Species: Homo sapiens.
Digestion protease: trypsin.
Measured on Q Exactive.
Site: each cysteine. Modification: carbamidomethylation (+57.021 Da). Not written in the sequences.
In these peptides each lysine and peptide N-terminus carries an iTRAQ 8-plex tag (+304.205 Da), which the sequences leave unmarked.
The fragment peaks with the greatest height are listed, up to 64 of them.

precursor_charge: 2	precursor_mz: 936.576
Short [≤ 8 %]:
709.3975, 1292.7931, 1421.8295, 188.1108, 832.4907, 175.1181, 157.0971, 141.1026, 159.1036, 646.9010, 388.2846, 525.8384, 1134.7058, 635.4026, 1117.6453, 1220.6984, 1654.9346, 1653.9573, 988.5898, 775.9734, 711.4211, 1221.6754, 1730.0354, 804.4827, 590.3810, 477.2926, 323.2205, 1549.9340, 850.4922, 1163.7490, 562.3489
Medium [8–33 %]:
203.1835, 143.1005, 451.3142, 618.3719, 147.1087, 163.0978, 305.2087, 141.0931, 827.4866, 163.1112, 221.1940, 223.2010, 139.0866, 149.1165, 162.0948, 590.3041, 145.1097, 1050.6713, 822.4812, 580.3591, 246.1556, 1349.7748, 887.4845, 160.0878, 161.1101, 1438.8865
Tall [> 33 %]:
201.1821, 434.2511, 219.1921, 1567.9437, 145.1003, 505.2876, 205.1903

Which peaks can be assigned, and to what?
305.2087: whole tag; 434.2511: b1; 451.3142: y1; 477.2926: a2; 505.2876: b2; 525.8384: b4++; 562.3489: y2-H2O; 580.3591: y2; 590.3810: a3; 618.3719: b3; 646.9010: b6++; 709.3975: y3; 711.4211: b7++; 822.4812: y4; 1050.6713: b4; 1163.7490: b5; 1292.7931: b6; 1421.8295: b7; 1438.8865: y7

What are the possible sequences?
* EALKLEEK - firm

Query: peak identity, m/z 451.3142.
Identity of m/z 451.3142: y1 - the last residue (K), charge 1+.